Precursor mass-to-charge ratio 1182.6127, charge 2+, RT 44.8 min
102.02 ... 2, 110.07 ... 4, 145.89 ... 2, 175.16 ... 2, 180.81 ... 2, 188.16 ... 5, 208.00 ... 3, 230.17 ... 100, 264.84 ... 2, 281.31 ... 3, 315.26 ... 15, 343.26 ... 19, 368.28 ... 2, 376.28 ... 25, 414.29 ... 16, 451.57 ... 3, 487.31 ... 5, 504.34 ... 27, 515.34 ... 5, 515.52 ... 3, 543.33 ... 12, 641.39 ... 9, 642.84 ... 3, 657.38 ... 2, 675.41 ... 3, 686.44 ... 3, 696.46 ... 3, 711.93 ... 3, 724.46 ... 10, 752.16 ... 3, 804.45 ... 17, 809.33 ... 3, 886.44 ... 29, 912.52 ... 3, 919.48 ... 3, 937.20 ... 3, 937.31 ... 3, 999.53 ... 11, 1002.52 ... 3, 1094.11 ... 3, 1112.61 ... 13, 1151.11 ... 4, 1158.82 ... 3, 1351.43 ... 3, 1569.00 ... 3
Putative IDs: {"[TMT6plex]-IAENNDLLWM[Oxidation]DYHQK[TMT6plex]": "firm, 98%"}
Molecular formula: C100[13C]8H164N24[15N]2O31S
Calculated monoisotopic mass: 2363.1986 Da
Error: +5.2 ppm
Intensity explained: 79%
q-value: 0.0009
Precursor neutral mass: 2363.211 Da
Annotated peaks:
- y1, 376.28
- y2, 504.34
- y3, 641.39
- y4, 804.45
- y5, 919.48
- b1, 343.26
- b2, 414.29
- b3, 543.33
- b4, 657.38
- b6, 886.44
- b7, 999.53
- b8, 1112.61
- y2-NH3, 487.31
- y6-CH4SO, 1002.52
- a1, 315.26
- a3, 515.34
- H immonium, 110.07
- intact tag, 230.17

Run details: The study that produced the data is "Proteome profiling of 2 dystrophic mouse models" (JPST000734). In terms of species, the sample is from Mus musculus. Conditions of this sample: strain: C57BL/6 background; material: tibialis anterior muscle; health: mixed: healthy and Duchenne muscular dystrophy models; multiplexed genotypes: wild type, mdx, mdx52 (3 mice each); fraction: IEF fraction 49. Digestion enzyme: trypsin. The peptide ions were fragmented by HCD; the mass spectrometer was Q Exactive.